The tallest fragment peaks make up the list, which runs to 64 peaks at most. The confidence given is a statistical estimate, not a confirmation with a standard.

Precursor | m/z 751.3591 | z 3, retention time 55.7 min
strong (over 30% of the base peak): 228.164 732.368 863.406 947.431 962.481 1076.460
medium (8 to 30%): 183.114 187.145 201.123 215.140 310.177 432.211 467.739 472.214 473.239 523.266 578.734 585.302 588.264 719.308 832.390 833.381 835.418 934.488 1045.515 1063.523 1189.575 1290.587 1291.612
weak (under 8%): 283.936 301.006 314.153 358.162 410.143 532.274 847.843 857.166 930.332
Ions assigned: 183.114 internal VT-H2O, 187.145 internal TL-CO, 201.123 internal VT, 215.140 internal TL, 310.177 y2, 358.162 internal EDI, 432.211 b7^2, 472.214 b4, 473.239 y3, 523.266 b9-H2O^2, 532.274 b9^2, 585.302 b5, 588.264 y4, 719.308 y5, 732.368 b6, 832.390 y6, 835.418 a7, 863.406 b7, 934.488 a8, 947.431 y7, 962.481 b8, 1045.515 b9-H2O, 1063.523 b9, 1076.460 y8, 1290.587 y10
Putative peptide: AREDIFMVTLEDIMDYYK
Estimated confidence: confident, 99%
Calculated mass: 2251.0541 Da
Matched intensity: 74%
Cleavages seen: 13 of 17
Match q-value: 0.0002
Protein: Zinc-alpha-2-glycoprotein (AZGP1, A0A3Q2I8Y6)
Measured neutral mass: 2251.055 Da
Residues whose order the peaks leave open: A1-D4, Y17-K18

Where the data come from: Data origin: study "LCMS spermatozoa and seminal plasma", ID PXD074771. Organism of origin: Equus caballus. Sample conditions: material: seminal plasma. The peptides come from proteins digested with trypsin. Instrument: Q Exactive HF (fragmentation by HCD).